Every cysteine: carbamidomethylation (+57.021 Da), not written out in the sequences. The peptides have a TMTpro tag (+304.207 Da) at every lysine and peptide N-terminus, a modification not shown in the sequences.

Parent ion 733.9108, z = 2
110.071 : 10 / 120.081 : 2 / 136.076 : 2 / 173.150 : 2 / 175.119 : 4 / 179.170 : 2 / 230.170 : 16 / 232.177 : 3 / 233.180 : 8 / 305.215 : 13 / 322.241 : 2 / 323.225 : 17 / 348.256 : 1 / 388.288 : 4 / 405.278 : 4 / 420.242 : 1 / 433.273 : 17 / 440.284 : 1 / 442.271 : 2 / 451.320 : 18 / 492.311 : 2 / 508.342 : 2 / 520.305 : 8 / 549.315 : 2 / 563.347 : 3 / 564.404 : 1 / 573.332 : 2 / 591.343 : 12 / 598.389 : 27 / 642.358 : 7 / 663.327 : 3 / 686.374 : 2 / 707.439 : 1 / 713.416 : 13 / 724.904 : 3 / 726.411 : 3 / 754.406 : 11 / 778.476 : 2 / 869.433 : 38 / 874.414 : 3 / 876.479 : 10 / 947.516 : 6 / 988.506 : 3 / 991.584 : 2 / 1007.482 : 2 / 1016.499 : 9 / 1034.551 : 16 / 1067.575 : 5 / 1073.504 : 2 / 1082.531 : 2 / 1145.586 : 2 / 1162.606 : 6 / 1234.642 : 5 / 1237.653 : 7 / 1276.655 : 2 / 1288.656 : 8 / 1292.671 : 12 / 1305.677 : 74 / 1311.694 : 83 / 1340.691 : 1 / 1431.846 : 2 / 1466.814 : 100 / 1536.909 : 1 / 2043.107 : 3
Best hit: QSAYDFK (99%)
Modifications: only the fixed ones | Molecular formula: C55[13C]14H105N11[15N]4O19 | Calculated monoisotopic mass: 1465.8062 Da | Bond coverage: 6 of 6 | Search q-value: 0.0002 | Protein: non-specific serine/threonine protein kinase (Stk25, A0A8I5ZQ80) | Residues the ladder does not order: none
Assigned peaks:
110.071 : 10 (?) / 120.081 : 2 (imm(F)) / 136.076 : 2 (imm(Y)) / 173.150 : 2 (?) / 175.119 : 4 (?) / 179.170 : 2 (?) / 230.170 : 16 (?) / 232.177 : 3 (?) / 233.180 : 8 (?) / 305.215 : 13 (tag ion) / 322.241 : 2 (?) / 323.225 : 17 (?) / 348.256 : 1 (?) / 388.288 : 4 (?) / 405.278 : 4 (a1) / 420.242 : 1 (?) / 433.273 : 17 (b1) / 440.284 : 1 (?) / 442.271 : 2 (?) / 451.320 : 18 (y1) / 492.311 : 2 (a2) / 508.342 : 2 (?) / 520.305 : 8 (b2) / 549.315 : 2 (?) / 563.347 : 3 (a3) / 564.404 : 1 (?) / 573.332 : 2 (b3-H2O) / 591.343 : 12 (b3) / 598.389 : 27 (y2) / 642.358 : 7 (?) / 663.327 : 3 (?) / 686.374 : 2 (?) / 707.439 : 1 (?) / 713.416 : 13 (y3) / 724.904 : 3 (precursor-H2O++) / 726.411 : 3 (a4) / 754.406 : 11 (b4) / 778.476 : 2 (?) / 869.433 : 38 (b5) / 874.414 : 3 (?) / 876.479 : 10 (y4) / 947.516 : 6 (y5) / 988.506 : 3 (a6) / 991.584 : 2 (?) / 1007.482 : 2 (?) / 1016.499 : 9 (b6) / 1034.551 : 16 (y6) / 1067.575 : 5 (?) / 1073.504 : 2 (?) / 1082.531 : 2 (?) / 1145.586 : 2 (?) / 1162.606 : 6 (?) / 1234.642 : 5 (?) / 1237.653 : 7 (?) / 1276.655 : 2 (?) / 1288.656 : 8 (?) / 1292.671 : 12 (?) / 1305.677 : 74 (?) / 1311.694 : 83 (?) / 1340.691 : 1 (?) / 1431.846 : 2 (?) / 1466.814 : 100 (precursor) / 1536.909 : 1 (?) / 2043.107 : 3 (?)

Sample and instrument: The sample comes from Rattus norvegicus. Sample details: material: hippocampus; time: young adult (8 weeks old at start); tmt mix: ethanol gavage and water gavage rats; fraction: 3. Protein cleavage by trypsin. Instrument | Q Exactive HF.